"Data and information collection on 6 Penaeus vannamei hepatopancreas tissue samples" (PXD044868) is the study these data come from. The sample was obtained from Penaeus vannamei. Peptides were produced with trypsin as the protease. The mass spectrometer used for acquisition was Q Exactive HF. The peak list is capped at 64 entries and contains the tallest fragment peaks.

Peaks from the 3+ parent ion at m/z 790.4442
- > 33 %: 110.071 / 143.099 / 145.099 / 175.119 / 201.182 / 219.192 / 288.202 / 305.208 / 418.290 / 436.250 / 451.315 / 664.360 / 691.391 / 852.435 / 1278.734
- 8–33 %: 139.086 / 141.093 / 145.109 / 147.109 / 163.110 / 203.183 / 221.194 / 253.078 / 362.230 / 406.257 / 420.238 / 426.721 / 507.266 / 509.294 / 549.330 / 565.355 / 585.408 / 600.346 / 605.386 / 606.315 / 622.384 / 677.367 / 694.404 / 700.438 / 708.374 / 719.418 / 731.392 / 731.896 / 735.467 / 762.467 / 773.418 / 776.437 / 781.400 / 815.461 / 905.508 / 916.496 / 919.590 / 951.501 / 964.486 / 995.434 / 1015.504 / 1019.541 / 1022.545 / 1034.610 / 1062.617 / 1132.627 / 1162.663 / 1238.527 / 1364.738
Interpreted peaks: y1 +K[iTRAQ8plex] 451.315; y2 +N 565.355; y3 +E 694.404; b1 +[iTRAQ8plex]-G 362.230; b2 +F 509.294; b3 +L 622.384; b4 +I 735.467; b8 1062.617; b9++ +H 600.346; b11++ +FD 731.392; y3-NH3 677.367; b12-NH3++ 773.418; b15-NH3++ 951.501; imm H 110.071; b11++ M+1 731.896
Candidate: [iTRAQ8plex]-GFLIVGGNHFDTIENK[iTRAQ8plex] [99%]
Modified residues: an iTRAQ 8-plex tag on the N-terminus and an iTRAQ 8-plex tag on K16; Elemental formula: C94[13C]14H169N27[15N]2O30; Error: +4.5 ppm; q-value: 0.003; Protein: Uncharacterized protein (C7M84_024192, A0A423U1P7); Residues: 277-292; Organism: Penaeus vannamei; Observed mass: 2368.311 Da; Cleavage: one end was not made by the enzyme; Stretches of unproven order: V5-N8, F10-D11, T12-I13